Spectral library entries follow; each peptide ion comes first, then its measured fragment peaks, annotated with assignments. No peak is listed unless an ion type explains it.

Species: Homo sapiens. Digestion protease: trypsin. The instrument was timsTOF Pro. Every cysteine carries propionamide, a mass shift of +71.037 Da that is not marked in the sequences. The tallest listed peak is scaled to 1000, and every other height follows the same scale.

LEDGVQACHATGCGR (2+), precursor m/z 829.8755
m/z: 415.184; y: 18; ion: b4 | m/z: 463.210; y: 20; ion: y4 | m/z: 486.257; y: 16; ion: a5 | m/z: 514.255; y: 16; ion: b5 | m/z: 564.256; y: 33; ion: y5 | m/z: 622.783; y: 11; ion: y11(2+) | m/z: 635.295; y: 38; ion: y6 | m/z: 772.353; y: 44; ion: y7
m/z: 773.326; y: 18; ion: y14(2+) | m/z: 946.400; y: 23; ion: y8 | m/z: 1017.439; y: 28; ion: y9 | m/z: 1128.470; y: 16; ion: y10-17 | m/z: 1145.495; y: 57; ion: y10 | m/z: 1301.579; y: 56; ion: y12 | m/z: 1416.621; y: 76; ion: y13 | m/z: 1658.739; y: 1000; ion: p
Estimated confidence: 99%

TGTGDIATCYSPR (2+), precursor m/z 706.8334
m/z: 272.172; y: 81; ion: y2 | m/z: 331.127; y: 35; ion: internal-GTGD | m/z: 359.205; y: 64; ion: y3 | m/z: 414.162; y: 111; ion: b5-18 | m/z: 432.175; y: 81; ion: b5 | m/z: 522.264; y: 133; ion: y4 | m/z: 527.240; y: 41; ion: b6-18 | m/z: 545.252; y: 67; ion: b6
m/z: 577.279; y: 42; ion: y10(2+) | m/z: 598.282; y: 105; ion: b7-18 | m/z: 616.293; y: 87; ion: b7 | m/z: 618.785; y: 37; ion: y11-18(2+) | m/z: 647.290; y: 52; ion: y12-18(2+) | m/z: 696.312; y: 128; ion: y5 | m/z: 797.362; y: 456; ion: y6 | m/z: 868.399; y: 1000; ion: y7
m/z: 981.476; y: 316; ion: y8 | m/z: 1096.496; y: 78; ion: y9 | m/z: 1153.525; y: 275; ion: y10
Estimated confidence: 99%